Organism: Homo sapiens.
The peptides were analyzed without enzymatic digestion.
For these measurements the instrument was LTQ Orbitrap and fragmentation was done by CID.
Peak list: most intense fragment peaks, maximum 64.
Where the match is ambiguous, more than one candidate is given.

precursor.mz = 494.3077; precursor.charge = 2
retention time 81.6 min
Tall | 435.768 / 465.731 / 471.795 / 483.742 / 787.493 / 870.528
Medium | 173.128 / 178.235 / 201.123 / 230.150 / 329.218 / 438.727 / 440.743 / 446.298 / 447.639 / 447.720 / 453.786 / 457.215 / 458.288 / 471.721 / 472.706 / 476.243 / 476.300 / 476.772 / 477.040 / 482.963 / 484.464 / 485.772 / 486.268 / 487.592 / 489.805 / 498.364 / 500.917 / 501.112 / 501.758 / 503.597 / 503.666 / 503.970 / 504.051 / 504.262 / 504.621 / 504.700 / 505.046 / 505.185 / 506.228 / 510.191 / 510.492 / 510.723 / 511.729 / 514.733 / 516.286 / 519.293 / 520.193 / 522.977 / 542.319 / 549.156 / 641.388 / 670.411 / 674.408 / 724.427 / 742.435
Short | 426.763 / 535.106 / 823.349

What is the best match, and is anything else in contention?
SILDIVTKV (99%)

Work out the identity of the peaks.
173.128 a2 | 201.123 b2 | 329.218 y3-18 | 426.763 b8-18(2+) | 435.768 b8(2+) | 446.298 y4 | 542.319 b5 | 641.388 b6 | 674.408 y6 | 724.427 b7-18 | 742.435 b7 | 787.493 y7 | 870.528 b8

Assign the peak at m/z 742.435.
The peak at m/z 742.435 is the ion b7, which here means the first 7 residues (SILDIVT), charge 1+.

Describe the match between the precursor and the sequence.
That is an error of -0.4 ppm, since the calculated m/z is 494.3079.